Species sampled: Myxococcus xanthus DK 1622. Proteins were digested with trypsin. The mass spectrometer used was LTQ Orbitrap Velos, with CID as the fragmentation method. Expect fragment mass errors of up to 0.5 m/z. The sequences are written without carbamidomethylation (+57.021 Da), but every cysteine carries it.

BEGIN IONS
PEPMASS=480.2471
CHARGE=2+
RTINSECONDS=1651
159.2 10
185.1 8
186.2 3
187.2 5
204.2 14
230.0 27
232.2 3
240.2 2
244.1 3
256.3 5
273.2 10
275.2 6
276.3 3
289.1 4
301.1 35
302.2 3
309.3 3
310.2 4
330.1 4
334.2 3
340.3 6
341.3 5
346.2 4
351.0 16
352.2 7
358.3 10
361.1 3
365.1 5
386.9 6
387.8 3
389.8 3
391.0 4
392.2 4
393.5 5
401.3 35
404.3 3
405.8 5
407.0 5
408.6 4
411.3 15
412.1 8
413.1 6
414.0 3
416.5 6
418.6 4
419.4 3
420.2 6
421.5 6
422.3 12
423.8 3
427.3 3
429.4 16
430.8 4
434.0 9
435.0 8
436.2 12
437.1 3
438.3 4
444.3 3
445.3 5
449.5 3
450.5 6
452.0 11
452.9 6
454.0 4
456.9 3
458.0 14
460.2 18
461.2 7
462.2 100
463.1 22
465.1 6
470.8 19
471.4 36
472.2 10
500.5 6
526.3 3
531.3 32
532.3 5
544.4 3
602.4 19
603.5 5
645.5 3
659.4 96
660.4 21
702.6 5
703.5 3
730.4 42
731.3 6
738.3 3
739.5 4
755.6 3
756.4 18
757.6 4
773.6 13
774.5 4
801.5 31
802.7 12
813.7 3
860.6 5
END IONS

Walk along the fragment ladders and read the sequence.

The precursor, m/z 480.2471 with charge state 2+, has neutral mass 958.480 Da.

y series, C-terminal end first, starting from the mass of water plus a proton (19.018):
y2 204.2: +185.2 = a gap that may be A + N, or G + K/Q (this step gives no order)
y3 275.2: +71.0 = A
y4 346.2: +71.0 = A
y5 460.2: +114.0 = N
y6 531.3: +71.1 = A
y7 602.4: +71.1 = A
y8 659.4: +57.0 = G
y9 730.4: +71.0 = A
y10 801.5: +71.1 = A
The last y ion falls 158.0 short of MH+, which corresponds to a gap that may be A + S, or G + T (this step gives no order)

b ladder from the N-terminus, baseline proton = 1.007:
b2 159.2: +158.2 = a gap that may be A + S, or G + T (this step gives no order)
b3 230.0: +70.8 = A
b4 301.1: +71.1 = A
b5 358.3: +57.2 = G
b6 429.4: +71.1 = A
b ion 756.4: +327.0 = an unassigned stretch
From the last b ion up to MH+ less water: 185.1 = a gap that may be A + N, or G + K/Q (this step gives no order)

What the steps support is <158.2>AAGAANAA<185.2>; they leave the rest open.

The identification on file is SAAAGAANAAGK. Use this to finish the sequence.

SA weighs 158.069, for the gap of 158.2.
GK weighs 185.116, for the gap of 185.2.
Whole peptide: calculated 958.483 Da, measured 958.480.

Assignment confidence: confident, 99%
Peak assignments: 159.2 -> b(2), 204.2 -> y(2), 230.0 -> b(3), 273.2 -> a(4), 275.2 -> y(3), 301.1 -> b(4), 340.3 -> b(5)-H2O, 346.2 -> y(4), 358.3 -> b(5), 401.3 -> y(10) 2+, 411.3 -> b(6)-H2O, 429.4 -> b(6), 460.2 -> y(5), 461.2 -> y(5) 13C, 471.4 -> prec-H2O 2+, 531.3 -> y(6), 532.3 -> y(6) 13C, 602.4 -> y(7), 603.5 -> y(7) 13C, 659.4 -> y(8), 660.4 -> y(8) 13C, 730.4 -> y(9), 731.3 -> y(9) 13C, 756.4 -> b(10), 757.6 -> b(10) 13C, 801.5 -> y(10), 802.7 -> y(10) 13C